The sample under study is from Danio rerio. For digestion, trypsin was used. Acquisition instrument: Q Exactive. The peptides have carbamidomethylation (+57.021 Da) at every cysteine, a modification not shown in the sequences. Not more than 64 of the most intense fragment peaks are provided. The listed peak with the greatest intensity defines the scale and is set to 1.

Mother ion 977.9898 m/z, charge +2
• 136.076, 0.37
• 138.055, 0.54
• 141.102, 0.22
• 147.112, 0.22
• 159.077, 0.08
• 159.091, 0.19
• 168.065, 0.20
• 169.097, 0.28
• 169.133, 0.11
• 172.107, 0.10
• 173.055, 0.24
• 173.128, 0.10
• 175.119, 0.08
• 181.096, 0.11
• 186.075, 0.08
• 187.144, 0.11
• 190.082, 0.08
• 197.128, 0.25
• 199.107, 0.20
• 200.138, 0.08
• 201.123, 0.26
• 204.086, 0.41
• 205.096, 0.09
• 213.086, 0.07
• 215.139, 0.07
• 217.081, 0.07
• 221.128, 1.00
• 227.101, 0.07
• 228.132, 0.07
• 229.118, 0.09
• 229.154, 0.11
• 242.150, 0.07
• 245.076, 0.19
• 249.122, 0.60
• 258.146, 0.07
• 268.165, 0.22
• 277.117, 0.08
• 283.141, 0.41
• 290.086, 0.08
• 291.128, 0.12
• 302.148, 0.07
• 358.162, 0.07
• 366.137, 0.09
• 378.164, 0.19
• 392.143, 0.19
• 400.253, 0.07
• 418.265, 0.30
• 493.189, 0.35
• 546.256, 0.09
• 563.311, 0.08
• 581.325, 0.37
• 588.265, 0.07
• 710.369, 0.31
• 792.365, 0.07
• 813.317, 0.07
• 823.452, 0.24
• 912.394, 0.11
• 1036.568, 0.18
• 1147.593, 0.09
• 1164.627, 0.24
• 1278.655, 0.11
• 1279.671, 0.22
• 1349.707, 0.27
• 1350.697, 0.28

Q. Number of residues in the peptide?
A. 17 residues long.

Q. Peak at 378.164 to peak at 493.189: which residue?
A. The step is 115.025; aspartate (D) has residue mass 115.027 and matches it.

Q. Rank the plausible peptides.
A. TFEDLANQNVIEYGTIK, 99%

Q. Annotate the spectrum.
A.
m/z 221.128: a2
m/z 249.122: b2
m/z 136.076: Y immonium
m/z 581.325: y5
m/z 493.189: b4
m/z 710.369: y6
m/z 418.265: y4
m/z 1349.707: y12
m/z 201.123: int DL-CO
m/z 197.128: int TI-H2O
m/z 823.452: y7
m/z 1164.627: y10
m/z 147.112: y1
m/z 245.076: int ED
m/z 392.143: int FED
m/z 378.164: b3
m/z 1036.568: y9
m/z 187.144: int TI-CO
m/z 1278.655: y11
m/z 229.118: int DL
m/z 1147.593: y10-NH3
m/z 277.117: int FE
m/z 159.077: int GT
m/z 563.311: y5-H2O
m/z 215.139: int TI
m/z 588.265: b5-H2O
m/z 358.162: int EDL
m/z 217.081: int ED-CO
m/z 400.253: y4-H2O

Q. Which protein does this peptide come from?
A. Glutamate receptor (si:ch211-251b21.1, B8JLR6), residues 247 to 263.

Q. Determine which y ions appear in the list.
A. y1, y4, y5, y6, y7, y9, y10, y11 and y12.